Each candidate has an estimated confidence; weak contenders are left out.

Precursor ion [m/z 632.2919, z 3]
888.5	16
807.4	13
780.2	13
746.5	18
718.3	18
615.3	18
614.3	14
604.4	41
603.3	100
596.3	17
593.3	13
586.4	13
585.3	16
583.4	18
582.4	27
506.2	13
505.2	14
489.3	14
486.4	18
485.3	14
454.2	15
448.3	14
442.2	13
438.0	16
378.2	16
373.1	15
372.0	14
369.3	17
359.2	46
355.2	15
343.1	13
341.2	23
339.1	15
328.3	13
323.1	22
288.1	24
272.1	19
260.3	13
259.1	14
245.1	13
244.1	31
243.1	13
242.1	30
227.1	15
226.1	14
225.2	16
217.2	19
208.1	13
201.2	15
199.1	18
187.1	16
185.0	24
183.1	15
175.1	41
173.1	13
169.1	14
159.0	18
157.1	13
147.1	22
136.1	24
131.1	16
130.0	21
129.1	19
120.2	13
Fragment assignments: 175.1 y_1 | 359.2 y_3 | 506.2 y_4 | 603.3 y_5 | 718.3 y_6 | 888.5 y_8 | 242.1 b_2 | 339.1 b_3 | 244.1 y_2-H2O | 341.2 y_3-H2O | 489.3 y_4-NH3 | 585.3 y_5-H2O | 604.4 y_5 M+1
Interpretation: LQPSSS[Phospho]PETGLDPFPSR (0.45); else LQPSSSPET[Phospho]GLDPFPSR (0.30); else LQPSS[Phospho]SPETGLDPFPSR (0.15); else LQPS[Phospho]SSPETGLDPFPSR (0.10)
Protein match: Ataxin-2-like protein (Atxn2l, Q7TQH0)
Location: 557-573

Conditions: Sampled organism(s): Mus musculus. Measured on Orbitrap Fusion Lumos. Expect fragment mass errors of up to 0.5 m/z.